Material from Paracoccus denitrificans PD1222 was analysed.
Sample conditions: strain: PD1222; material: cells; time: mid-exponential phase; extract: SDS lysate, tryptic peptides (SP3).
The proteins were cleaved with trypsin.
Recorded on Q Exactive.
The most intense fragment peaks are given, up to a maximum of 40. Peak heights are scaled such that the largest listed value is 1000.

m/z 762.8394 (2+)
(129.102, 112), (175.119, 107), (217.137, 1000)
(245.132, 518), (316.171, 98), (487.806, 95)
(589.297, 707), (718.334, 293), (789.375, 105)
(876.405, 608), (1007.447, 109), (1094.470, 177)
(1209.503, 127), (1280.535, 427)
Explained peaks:
589.30,y5
718.33,y6
789.38,y7
876.41,y8
1007.45,y9
1094.47,y10
1209.50,y11
1280.54,y12
245.13,b2
316.17,b3
217.14,a2
Putative peptide: MLADSMSAEPTRSE (99%)
Mods: none
Monoisotopic mass: 1523.6596 Da
Mass error: +3.0 ppm
Matched intensity: 93%
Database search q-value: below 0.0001